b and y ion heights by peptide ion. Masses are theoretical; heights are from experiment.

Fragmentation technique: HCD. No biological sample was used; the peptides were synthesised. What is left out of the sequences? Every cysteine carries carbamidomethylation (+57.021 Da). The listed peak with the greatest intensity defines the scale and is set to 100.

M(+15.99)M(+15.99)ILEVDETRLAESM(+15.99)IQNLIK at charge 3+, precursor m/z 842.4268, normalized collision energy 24
147.113(7) = y1
260.197(6) = y2
295.078(44) = b2
408.162(35) = b3
487.324(1) = y4
521.246(18) = b4
615.382(2) = y5
650.289(9) = b5
682.333(5) = b11++
717.852(8) = b12++
728.466(3) = y6
749.357(5) = b6
766.927(13) = y13++
782.373(6) = b13++
825.889(2) = b14++
831.448(14) = y14++
888.962(31) = y15++
938.496(53) = y16++
955.949(1) = b16++
962.534(6) = y8
993.427(2) = b8
1003.017(76) = y17++
1059.559(100) = y18++
1077.000(1) = b18++
1091.577(5) = y9
1116.101(69) = y19++
1133.542(3) = b19++
1162.614(3) = y10
1189.619(5) = y20++

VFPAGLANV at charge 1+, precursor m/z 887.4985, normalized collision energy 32
232.129(10) = y2
247.144(14) = b2
303.166(7) = y3
344.197(7) = b3
415.234(3) = b4
416.250(4) = y4
472.255(11) = b5
473.272(6) = y5
585.340(20) = b6
641.362(100) = y7
656.377(12) = b7
770.420(4) = b8
788.430(8) = y8

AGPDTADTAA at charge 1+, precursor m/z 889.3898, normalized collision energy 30
226.119(18) = b3
341.146(82) = b4
442.193(100) = b5
513.230(87) = b6
628.257(76) = b7
729.305(66) = b8
761.331(45) = y8
800.342(58) = b9

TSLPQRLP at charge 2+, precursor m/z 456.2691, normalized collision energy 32
116.071(2) = y1
189.087(11) = b2
305.687(36) = y5++
362.229(1) = y6++
385.256(8) = y3
513.314(14) = y4
610.367(100) = y5
723.451(10) = y6
810.483(3) = y7